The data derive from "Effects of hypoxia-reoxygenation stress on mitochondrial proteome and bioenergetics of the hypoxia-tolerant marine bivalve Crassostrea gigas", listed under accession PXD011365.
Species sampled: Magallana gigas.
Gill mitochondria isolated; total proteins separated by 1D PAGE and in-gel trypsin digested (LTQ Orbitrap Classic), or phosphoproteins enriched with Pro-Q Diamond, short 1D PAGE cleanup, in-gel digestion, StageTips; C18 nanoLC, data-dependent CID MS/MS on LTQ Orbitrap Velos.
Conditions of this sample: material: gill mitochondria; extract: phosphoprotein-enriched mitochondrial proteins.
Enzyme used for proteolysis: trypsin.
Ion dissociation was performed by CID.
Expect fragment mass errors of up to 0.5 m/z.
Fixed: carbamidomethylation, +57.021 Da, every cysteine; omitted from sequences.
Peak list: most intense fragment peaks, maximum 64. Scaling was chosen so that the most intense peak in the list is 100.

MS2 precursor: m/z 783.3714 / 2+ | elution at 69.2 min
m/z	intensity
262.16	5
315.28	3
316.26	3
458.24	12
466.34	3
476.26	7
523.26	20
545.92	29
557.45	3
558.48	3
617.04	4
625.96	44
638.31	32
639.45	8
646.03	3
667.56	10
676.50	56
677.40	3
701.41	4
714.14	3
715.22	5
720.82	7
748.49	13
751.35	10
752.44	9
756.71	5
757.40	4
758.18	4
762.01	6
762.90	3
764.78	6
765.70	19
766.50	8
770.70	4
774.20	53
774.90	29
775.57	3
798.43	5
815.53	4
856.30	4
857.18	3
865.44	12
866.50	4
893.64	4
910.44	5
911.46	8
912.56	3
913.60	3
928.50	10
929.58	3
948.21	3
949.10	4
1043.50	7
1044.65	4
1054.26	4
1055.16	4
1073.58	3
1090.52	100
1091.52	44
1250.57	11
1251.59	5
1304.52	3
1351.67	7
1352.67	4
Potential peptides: {"TLTCPQNIDGGFSR": "confident"}
Mass error: -1.4 ppm
Share of listed intensity explained: 75%
Bond coverage: 9 of 13
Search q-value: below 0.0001
Measured neutral mass: 1564.728 Da
Fragment matches:
262.16	5	y2
315.28	3	?
316.26	3	b3
458.24	12	b4-H2O
466.34	3	y4
476.26	7	b4
523.26	20	y5
545.92	29	y10(2+)
557.45	3	?
558.48	3	?
617.04	4	?
625.96	44	y11(2+)
638.31	32	y6
639.45	8	y6 M+1
646.03	3	?
667.56	10	y12-H2O(2+)
676.50	56	y12(2+)
677.40	3	?
701.41	4	b6
714.14	3	?
715.22	5	?
720.82	7	?
748.49	13	?
751.35	10	y7
752.44	9	?
756.71	5	?
757.40	4	?
758.18	4	?
762.01	6	?
762.90	3	?
764.78	6	?
765.70	19	?
766.50	8	?
770.70	4	?
774.20	53	prec-H2O(2+)
774.90	29	?
775.57	3	?
798.43	5	b7-NH3
815.53	4	b7
856.30	4	?
857.18	3	?
865.44	12	y8
866.50	4	y8 M+1
893.64	4	?
910.44	5	b8-H2O
911.46	8	b8-NH3
912.56	3	b8-NH3 M+1
913.60	3	?
928.50	10	b8
929.58	3	b8 M+1
948.21	3	?
949.10	4	?
1043.50	7	b9
1044.65	4	b9 M+1
1054.26	4	?
1055.16	4	?
1073.58	3	y10-NH3
1090.52	100	y10
1091.52	44	y10 M+1
1250.57	11	y11
1251.59	5	y11 M+1
1304.52	3	b12
1351.67	7	y12
1352.67	4	y12 M+1